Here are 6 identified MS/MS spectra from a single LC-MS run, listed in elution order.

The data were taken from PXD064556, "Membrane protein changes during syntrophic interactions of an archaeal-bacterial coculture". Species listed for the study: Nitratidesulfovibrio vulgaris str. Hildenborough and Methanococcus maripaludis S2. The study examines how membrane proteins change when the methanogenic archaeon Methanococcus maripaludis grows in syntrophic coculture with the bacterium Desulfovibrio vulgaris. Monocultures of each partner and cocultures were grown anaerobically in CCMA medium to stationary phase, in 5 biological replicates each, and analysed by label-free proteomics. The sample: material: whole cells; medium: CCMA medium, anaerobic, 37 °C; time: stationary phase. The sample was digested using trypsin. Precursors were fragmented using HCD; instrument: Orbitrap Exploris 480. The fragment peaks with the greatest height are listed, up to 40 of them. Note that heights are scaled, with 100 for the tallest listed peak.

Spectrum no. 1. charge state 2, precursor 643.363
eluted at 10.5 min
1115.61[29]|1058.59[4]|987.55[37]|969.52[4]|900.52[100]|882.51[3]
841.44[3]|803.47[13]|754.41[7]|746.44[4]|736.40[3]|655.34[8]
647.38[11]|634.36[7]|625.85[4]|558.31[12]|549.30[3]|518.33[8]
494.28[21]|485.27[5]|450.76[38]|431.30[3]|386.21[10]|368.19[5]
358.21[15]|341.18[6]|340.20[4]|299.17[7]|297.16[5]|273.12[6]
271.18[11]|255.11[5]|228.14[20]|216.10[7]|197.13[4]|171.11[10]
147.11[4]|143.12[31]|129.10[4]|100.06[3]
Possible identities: {"GIGASPGVESGKVK": "confident"}
PTMs: none | Molecular formula: C55H96N16O19 | Intensity explained: 88% | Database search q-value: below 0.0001 | Taxon: Methanococcus maripaludis
Marked peaks: y9 = 900.52, y9 2+ = 450.76, y10 = 987.55, a2 = 143.12, y12 = 1115.61, y10 2+ = 494.28, b3 = 228.14, a5 = 358.21, y8 = 803.47, y12 2+ = 558.31, y6 = 647.38, a4 = 271.18, b5 = 386.21, b2 = 171.11, y5 = 518.33, int(GAS) = 216.10, parent-H2O 2+ = 634.36, b4 = 299.17, int(SPGV) = 341.18, b5-H2O = 368.19, y10-H2O 2+ = 485.27, y1 = 147.11, y11 = 1058.59, y7 = 746.44, y1-H2O = 129.10, y9-H2O = 882.51, y12-H2O 2+ = 549.30, y4 = 431.30

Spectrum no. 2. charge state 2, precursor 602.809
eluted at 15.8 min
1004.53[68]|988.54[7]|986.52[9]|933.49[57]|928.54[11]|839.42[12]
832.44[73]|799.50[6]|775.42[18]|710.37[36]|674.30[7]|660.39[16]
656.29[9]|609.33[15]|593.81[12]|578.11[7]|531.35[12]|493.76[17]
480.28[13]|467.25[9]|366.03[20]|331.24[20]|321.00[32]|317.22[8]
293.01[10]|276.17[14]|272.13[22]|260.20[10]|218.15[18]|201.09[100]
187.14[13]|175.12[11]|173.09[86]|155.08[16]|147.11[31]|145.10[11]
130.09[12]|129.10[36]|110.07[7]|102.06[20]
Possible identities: {"AEATGDESIAIK": "confident"}
PTMs: none | Molecular formula: C50H85N13O21 | Intensity explained: 69% | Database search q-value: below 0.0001 | Taxon: Nitratidesulfovibrio vulgaris
Marked peaks: b2 = 201.09, a2 = 173.09, y8 = 832.44, y10 = 1004.53, y9 = 933.49, y1-H2O = 129.10, y1 = 147.11, b3 = 272.13, imm(E) = 102.06, y3 = 331.24, y7 = 775.42, y10-H2O 2+ = 493.76, y6 = 660.39, y5 = 531.35, parent-H2O 2+ = 593.81, y1-NH3 = 130.09, y2 = 260.20, y9 2+ = 467.25, y10-H2O = 986.52

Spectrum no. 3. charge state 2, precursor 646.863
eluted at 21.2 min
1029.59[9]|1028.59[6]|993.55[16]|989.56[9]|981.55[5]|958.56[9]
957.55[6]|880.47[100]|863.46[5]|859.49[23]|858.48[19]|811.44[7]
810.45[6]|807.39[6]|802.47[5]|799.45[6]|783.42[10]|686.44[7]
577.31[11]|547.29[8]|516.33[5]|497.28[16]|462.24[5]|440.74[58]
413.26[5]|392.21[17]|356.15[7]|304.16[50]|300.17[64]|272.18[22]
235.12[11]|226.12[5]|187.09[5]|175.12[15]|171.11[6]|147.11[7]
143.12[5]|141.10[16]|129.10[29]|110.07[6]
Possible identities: {"LWLPHVKDER": "confident"}
PTMs: none | Molecular formula: C60H93N17O15 | Intensity explained: 67% | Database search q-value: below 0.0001 | Taxon: Methanococcus maripaludis
Marked peaks: y7 = 880.47, b2 = 300.17, y7 2+ = 440.74, y2 = 304.16, a2 = 272.18, y6 2+ = 392.21, y8 = 993.55, y8 2+ = 497.28, y1 = 175.12, int(PHVKD) = 577.31, int(PH) = 235.12, y6 = 783.42, b8 = 989.56, y4 = 547.29, imm(H) = 110.07, b3 = 413.26

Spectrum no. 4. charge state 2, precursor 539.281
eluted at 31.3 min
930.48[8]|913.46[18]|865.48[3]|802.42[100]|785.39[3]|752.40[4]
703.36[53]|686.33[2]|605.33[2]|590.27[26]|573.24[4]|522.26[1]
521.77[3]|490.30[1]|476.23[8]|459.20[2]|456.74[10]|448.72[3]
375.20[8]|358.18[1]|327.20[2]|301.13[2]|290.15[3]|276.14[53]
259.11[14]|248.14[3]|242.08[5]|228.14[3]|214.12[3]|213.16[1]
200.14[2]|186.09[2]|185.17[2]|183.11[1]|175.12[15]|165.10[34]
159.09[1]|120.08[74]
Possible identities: {"FQVLNWDR": "confident"}
PTMs: none | Molecular formula: C50H72N14O13 | Intensity explained: 87% | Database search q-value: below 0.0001 | Taxon: Nitratidesulfovibrio vulgaris
Marked peaks: y6 = 802.42, imm(F) = 120.08, y5 = 703.36, b2 = 276.14, y4 = 590.27, y7-NH3 = 913.46, y1 = 175.12, b2-NH3 = 259.11, y7-H2O 2+ = 456.74, y3 = 476.23, y7 = 930.48, b3 = 375.20, y4-NH3 = 573.24, a2 = 248.14, y2 = 290.15, y6-NH3 = 785.39, int(QV) = 228.14, int(VLN) = 327.20, int(QV-CO) = 200.14, y3-NH3 = 459.20, y5-NH3 = 686.33, int(NW) = 301.13, int(VL-CO) = 185.17, imm(W) = 159.09, b3-NH3 = 358.18, int(VL) = 213.16

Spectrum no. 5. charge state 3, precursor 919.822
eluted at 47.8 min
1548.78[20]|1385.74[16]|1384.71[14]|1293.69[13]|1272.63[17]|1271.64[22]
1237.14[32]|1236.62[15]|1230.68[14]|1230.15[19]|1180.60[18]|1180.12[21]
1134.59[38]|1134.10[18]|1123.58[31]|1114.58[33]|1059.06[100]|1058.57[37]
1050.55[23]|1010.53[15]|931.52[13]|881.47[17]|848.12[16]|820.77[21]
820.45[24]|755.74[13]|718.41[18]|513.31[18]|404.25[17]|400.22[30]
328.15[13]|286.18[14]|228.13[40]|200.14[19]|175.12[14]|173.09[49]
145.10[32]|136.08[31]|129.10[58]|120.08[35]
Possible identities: {"TALNIEPETIKYLFNEYSNISAVK": "fairly confident"}
PTMs: none | Molecular formula: C126H197N29O40 | Intensity explained: 43% | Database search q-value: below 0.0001 | Taxon: Methanococcus maripaludis
Marked peaks: y1-H2O = 129.10, b2 = 173.09, imm(F) = 120.08, y19-NH3 2+ = 1114.58, a2 = 145.10, imm(Y) = 136.08, b4 = 400.22, y11 = 1271.64, b5 = 513.31, y7 = 718.41, y8 = 881.47, y4 = 404.25, y21 2+ = 1236.62, y9 = 1010.53, b3 = 286.18, y12 = 1384.71, int(PET) = 328.15

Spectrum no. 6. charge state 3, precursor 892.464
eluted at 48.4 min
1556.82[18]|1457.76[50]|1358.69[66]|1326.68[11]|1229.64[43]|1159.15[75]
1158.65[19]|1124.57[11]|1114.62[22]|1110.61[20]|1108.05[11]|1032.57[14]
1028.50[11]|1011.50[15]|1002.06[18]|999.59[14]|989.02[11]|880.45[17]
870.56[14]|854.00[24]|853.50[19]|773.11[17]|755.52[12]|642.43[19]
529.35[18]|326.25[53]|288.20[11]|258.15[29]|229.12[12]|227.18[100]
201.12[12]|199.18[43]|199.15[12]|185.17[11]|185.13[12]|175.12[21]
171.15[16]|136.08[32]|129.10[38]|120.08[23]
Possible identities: {"LAYLDDIFGNKVTTLMSNSFNIAK": "fairly confident"}
PTMs: none | Molecular formula: C121H191N29O37S | Intensity explained: 23% | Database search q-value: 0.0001 | Taxon: Methanococcus maripaludis
Marked peaks: b22 2+ = 1229.64, y1-H2O = 129.10, imm(Y) = 136.08, imm(F) = 120.08, y8 = 880.45, y9 = 1011.50, y2-NH3 = 201.12, b2 = 185.13, y10 = 1124.57, y20 2+ = 1108.05, y12 = 1326.68
Probably mixed in: ILVVEDDEDILQLLR, charge 2, m/z 892.01; its peaks: y1 = 175.12, b2 = 227.18, y2 = 288.20, b3 = 326.25, y4 = 529.35, y5 = 642.43, y11 = 1358.69, y12 = 1457.76, y13 = 1556.82